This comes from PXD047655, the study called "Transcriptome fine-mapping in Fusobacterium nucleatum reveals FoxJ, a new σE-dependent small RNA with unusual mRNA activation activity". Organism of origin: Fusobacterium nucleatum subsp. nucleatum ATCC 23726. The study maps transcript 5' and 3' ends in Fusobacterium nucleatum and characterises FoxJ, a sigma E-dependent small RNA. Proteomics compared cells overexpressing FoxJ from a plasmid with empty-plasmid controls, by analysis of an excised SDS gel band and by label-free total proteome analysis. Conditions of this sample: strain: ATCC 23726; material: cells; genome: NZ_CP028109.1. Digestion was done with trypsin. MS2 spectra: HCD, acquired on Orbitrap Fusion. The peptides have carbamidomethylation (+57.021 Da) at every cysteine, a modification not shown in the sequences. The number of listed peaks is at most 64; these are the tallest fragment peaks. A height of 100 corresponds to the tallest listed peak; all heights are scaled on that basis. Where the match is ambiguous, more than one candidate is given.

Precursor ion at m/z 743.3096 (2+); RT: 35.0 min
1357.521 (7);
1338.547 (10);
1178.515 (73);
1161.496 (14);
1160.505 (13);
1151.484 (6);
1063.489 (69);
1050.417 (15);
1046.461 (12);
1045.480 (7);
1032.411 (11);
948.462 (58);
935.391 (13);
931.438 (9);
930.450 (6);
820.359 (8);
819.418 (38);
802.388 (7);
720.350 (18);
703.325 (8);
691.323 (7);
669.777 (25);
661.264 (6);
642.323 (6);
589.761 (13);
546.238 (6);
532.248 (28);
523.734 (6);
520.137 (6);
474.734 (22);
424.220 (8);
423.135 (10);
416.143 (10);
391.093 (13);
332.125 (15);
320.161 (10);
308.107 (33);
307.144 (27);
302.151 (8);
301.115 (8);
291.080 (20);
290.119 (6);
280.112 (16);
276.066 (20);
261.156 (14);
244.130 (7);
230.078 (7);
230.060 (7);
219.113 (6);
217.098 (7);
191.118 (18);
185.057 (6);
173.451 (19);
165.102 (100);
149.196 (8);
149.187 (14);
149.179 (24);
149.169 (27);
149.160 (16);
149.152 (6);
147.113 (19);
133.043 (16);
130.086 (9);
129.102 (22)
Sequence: FCDN[Deamidated]EVREQCK, high
PTMs: deamidation on N4
Molecular formula: C59H92N18O23S2
Matched intensity: 60%
Bond coverage: 8 of 10
Source protein: Acyl-CoA dehydrogenase, C-terminal domain protein (acdA, D5REL3)
Position in protein: 19-29
Measured neutral mass: 1484.605 Da
Explained peaks:
y1-H2O+ 129.102
y1-NH3+ 130.086
imm(C(cam)) 133.043
y1+ 147.113
int. CD 276.066
a2+ 280.112
y2-NH3+ 290.119
y2+ 307.144
b2+ 308.107
int. CDN[Deamidated] 391.093
b3+ 423.135
y7++ 474.734
int. CDN[Deamidated]E 520.137
y8-NH3++ 523.734
y8++ 532.248
y4-H2O+ 546.238
y9++ 589.761
y10-NH3++ 661.264
y10++ 669.777
y5-NH3+ 703.325
y5+ 720.350
y6-NH3+ 802.388
y6+ 819.418
y7-H2O+ 930.450
y7-NH3+ 931.438
y7+ 948.462
y8-H2O+ 1045.480
y8-NH3+ 1046.461
y8+ 1063.489
y9-H2O+ 1160.505
y9-NH3+ 1161.496
y9+ 1178.515
y10+ 1338.547